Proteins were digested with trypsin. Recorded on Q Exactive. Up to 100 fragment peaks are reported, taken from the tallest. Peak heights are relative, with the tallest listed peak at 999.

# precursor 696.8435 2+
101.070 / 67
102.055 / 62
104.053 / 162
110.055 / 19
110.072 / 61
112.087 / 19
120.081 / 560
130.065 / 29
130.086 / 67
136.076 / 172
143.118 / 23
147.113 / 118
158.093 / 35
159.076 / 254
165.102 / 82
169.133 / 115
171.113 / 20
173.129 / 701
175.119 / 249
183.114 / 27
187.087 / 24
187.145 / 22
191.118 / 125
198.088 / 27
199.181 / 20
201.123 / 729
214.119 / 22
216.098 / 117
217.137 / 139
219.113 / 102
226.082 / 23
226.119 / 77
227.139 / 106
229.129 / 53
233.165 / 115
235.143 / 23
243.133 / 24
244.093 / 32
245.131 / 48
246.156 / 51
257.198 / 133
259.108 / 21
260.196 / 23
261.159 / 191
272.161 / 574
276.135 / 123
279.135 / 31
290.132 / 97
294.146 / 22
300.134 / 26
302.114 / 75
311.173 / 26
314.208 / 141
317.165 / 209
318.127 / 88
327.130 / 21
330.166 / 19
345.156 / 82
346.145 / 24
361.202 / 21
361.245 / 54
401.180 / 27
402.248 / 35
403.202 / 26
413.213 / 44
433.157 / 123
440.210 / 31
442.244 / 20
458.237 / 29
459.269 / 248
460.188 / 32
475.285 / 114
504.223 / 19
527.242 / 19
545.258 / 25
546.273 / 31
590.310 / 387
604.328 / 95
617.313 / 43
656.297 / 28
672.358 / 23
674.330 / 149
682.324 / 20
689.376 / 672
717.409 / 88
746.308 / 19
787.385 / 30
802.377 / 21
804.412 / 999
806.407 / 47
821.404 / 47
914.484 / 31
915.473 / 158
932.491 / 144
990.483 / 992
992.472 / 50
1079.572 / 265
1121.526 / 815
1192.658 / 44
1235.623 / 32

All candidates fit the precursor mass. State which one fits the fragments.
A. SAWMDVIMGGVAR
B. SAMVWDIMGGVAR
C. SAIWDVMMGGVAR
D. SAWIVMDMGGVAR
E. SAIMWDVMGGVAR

E, namely SAIMWDVMGGVAR. Matched b and y ions per candidate: 7 for A, 6 for B, 9 for C, 8 for D and 12 for E.

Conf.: 99%
Peak identities:
804.412,y8+
990.483,y9+
1121.526,y10+
689.376,y7+
272.161,b3+
590.310,y6+
159.076,b2+
175.119,y1+
459.269,y5+
104.053,imm. M
217.137,internal IM-CO
433.157,internal MWD
290.132,internal MW-CO
318.127,internal MW
302.114,internal WD
229.129,y2-NH3+
246.156,y2+
245.131,internal IM
158.093,y1-NH3+
402.248,y4+
787.385,y8-NH3+
401.180,internal WDV
403.202,b4+
346.145,internal DVM
143.118,internal VA-CO
672.358,y7-NH3+
214.119,internal GGV
442.244,y5-NH3+
171.113,internal VA
112.087,imm. R-NH3
Further peaks fit a co-eluting peptide: SLIFQSLENTIK [z=2] - y1+ 147.113, b2+ 201.123, y2+ 260.196, b3+ 314.208, y3+ 361.245, y4+ 475.285, y5+ 604.328, y9+ 1079.572, y10+ 1192.658